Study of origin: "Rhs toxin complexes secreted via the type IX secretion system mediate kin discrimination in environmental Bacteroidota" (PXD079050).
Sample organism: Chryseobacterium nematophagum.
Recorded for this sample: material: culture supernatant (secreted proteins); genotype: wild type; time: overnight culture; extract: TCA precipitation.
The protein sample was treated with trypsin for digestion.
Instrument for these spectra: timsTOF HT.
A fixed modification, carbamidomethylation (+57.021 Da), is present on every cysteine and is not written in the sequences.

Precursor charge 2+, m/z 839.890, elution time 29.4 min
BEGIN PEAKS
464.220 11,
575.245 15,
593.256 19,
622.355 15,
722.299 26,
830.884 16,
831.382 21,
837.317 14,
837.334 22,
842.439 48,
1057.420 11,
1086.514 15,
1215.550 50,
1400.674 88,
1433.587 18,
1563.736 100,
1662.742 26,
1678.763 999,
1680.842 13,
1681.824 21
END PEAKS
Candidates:
1. DYGKEEDGYVNYVK: firm, 99%
Formula: C75H107N17O27
Calculated mass: 1677.7522 Da
Bond coverage: 8 of 13
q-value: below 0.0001
Observed mass: 1677.765 Da
Order not fixed by the main ion series: G3-K4, G8-Y9, V10-Y12, V13-K14
Peak labels: 464.220 -> b4; 575.245 -> b5-H2O; 593.256 -> b5; 622.355 -> y5; 722.299 -> b6; 830.884 -> precursor-H2O++; 831.382 -> precursor-NH3++; 837.334 -> b7; 842.439 -> y7; 1057.420 -> b9; 1086.514 -> y9; 1215.550 -> y10; 1400.674 -> y12; 1433.587 -> b12; 1563.736 -> y13; 1678.763 -> precursor